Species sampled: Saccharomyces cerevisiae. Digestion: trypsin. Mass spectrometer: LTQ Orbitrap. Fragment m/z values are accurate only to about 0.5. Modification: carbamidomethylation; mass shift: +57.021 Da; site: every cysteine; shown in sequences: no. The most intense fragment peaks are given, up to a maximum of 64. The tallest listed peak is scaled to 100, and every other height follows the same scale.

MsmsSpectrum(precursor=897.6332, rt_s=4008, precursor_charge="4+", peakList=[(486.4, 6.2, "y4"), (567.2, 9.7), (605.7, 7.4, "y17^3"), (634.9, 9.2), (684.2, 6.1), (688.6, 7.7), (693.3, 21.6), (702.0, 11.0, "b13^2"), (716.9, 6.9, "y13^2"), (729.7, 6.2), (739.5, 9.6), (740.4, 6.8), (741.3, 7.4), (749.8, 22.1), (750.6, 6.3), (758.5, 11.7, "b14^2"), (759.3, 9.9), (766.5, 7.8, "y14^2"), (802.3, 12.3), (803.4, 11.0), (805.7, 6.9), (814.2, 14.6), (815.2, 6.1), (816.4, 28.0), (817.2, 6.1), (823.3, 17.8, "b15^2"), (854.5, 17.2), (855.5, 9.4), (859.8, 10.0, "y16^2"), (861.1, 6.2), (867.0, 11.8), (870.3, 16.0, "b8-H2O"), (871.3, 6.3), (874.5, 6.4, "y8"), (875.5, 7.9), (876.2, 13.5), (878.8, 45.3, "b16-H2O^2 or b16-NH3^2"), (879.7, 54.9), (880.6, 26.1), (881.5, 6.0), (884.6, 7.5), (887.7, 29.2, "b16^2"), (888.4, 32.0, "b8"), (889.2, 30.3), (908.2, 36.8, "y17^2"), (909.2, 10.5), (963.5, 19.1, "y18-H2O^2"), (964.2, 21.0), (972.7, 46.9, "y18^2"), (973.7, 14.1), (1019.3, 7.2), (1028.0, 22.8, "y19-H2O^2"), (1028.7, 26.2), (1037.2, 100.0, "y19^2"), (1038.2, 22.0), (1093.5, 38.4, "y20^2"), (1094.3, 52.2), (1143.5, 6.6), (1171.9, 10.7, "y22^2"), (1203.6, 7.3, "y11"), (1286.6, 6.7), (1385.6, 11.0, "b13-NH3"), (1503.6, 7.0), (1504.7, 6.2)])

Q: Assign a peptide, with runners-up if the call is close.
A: {"QGNNEETDKETGVIEEPDAVNDAEEADSDHSSR": "99%"}

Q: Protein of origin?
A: THO complex subunit MFT1 (MFT1, P33441), residues 341 to 373.

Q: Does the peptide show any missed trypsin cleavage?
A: Yes, 1: after K9.